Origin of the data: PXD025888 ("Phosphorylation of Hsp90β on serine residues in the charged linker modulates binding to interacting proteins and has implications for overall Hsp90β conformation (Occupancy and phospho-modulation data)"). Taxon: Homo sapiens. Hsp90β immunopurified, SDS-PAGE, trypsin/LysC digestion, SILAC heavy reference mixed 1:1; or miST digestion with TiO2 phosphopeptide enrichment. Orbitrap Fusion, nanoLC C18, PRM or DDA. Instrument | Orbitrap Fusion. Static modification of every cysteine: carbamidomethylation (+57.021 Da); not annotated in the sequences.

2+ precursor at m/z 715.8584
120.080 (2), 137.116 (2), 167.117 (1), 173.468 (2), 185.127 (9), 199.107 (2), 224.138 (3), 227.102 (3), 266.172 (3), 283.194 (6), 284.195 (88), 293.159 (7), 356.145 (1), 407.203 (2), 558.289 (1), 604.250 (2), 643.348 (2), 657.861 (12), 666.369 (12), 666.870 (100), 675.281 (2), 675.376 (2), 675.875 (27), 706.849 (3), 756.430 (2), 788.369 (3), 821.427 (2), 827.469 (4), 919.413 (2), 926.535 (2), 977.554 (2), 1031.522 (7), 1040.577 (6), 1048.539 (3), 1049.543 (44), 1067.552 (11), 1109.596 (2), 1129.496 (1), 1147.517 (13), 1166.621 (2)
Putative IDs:
- R(+10)GS(ph)NVALMLDVR(+10), 0.99
Elemental formula: C43[13C]12H100N11[15N]8O20PS | Precursor error: +0.5 ppm | Bonds covered: 9 of 11 | Species: Homo sapiens | Order not shown by the fragments: R1-G2, L9-D10
Annotation: 185.127 is y1 | 284.195 is y2 | 643.348 is y5 | 756.430 is y6 | 827.469 is y7 | 926.535 is y8 | 1040.577 is y9 | 224.138 is b2 | 604.250 is b5 | 675.281 is b6 | 788.369 is b7 | 919.413 is b8 | 1147.517 is b10 | 167.117 is y1-H2O | 1109.596 is y10-H3PO4 | 1166.621 is y11-H3PO4 | 293.159 is b3-H3PO4 | 407.203 is b4-H3PO4 | 821.427 is b8-H3PO4 | 1049.543 is b10-H3PO4 | 666.870 is precursor-H3PO4 2+ | 706.849 is precursor-H2O 2+